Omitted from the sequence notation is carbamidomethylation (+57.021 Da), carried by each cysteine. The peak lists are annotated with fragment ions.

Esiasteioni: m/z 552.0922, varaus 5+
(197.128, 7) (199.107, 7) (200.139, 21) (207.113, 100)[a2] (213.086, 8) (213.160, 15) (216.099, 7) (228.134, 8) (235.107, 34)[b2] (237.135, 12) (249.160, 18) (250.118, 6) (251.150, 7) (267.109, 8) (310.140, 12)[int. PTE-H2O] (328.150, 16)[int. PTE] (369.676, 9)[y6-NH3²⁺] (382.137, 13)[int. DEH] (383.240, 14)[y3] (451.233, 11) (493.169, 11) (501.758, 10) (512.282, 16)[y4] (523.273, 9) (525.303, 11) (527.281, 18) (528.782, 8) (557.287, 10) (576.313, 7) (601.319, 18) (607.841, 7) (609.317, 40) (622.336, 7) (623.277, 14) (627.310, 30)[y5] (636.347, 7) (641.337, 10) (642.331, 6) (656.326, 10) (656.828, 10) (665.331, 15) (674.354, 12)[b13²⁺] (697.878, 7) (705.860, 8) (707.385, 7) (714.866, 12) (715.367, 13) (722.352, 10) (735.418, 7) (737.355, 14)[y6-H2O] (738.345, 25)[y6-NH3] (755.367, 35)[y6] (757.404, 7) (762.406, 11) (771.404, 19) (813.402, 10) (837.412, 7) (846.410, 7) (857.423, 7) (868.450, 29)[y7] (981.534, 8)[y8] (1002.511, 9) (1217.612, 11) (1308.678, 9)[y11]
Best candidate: AYIVSQGHLIAHGTPTEILQDEHVK, probable
Modified residues: none
Calculated mass: 2755.4293 Da
Error: -1.7 ppm
Intensity explained: 42%
Backbone bonds with an ion: 9 of 24
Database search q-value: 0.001
Taxon: Escherichia coli
Observed mass: 2755.425 Da
Stretches of unproven order: A1-Y2, I3-G13, P15-E17, H23-K25

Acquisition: The origin of the sample is Escherichia coli. Protease used: trypsin. The measurements used Q Exactive as the mass spectrometer and HCD for fragmentation.